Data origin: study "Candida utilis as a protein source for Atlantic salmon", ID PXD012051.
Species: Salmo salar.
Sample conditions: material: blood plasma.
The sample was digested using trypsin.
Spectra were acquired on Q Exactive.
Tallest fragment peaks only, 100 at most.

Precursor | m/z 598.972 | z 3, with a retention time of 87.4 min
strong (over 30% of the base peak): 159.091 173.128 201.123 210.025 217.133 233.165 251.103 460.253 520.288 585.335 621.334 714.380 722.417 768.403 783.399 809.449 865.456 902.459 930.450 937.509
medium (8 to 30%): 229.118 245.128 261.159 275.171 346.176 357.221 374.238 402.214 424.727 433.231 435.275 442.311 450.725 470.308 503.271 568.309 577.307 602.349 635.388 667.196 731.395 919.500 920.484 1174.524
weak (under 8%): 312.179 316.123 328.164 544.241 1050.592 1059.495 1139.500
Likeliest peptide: RSLLDESEPFTPTFR
ID confidence: almost certain, 99%
Modified residues: none
Elemental formula: C80H123N21O26
Share of listed intensity explained: 40%
Bond coverage: 8 of 14
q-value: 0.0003
Protein's organism: Salmo salar
Labelled peaks:
- y(7), 865.456
- b(5), 585.335
- y(4), 520.288
- b(8), 930.450
- y(5), 621.334
- b(6), 714.380
- a(8), 902.459
- b(7)-H2O, 783.399
- y(6), 768.403
- b(4), 470.308
- internal PFT, 346.176
- y(7)(2+), 433.231
- b(5)-NH3, 568.309
- b(3), 357.221
- a(4), 442.311
- internal PFT-H2O, 328.164
Apparently also in the isolation window: FIQSSISFLR, 2+, precursor 599.33. Ions: b(2) 261.159, y(5) 635.388, y(6) 722.417, y(7) 809.449, y(8) 937.509, y(9) 1050.592